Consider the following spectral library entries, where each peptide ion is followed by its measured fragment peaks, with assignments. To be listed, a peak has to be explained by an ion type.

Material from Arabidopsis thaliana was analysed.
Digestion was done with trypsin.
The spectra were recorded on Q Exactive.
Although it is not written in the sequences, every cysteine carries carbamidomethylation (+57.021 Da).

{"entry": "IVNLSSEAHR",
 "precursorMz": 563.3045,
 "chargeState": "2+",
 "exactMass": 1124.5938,
 "mz_values": [84.045, 86.097, 102.055, 175.119, 185.165, 213.160, 214.118, 327.202, 383.215, 599.291, 686.320, 799.403, 913.447],
 "intensity_values": [4, 100, 6, 31, 46, 20, 6, 18, 6, 17, 46, 13, 44],
 "annotation": ["E-H2O immonium", "L/I immonium", "E immonium", "y1", "a2", "b2", "internal-VN", "b3", "y3", "y5", "y6", "y7", "y8"]}
Confidence in the match: confident, 99%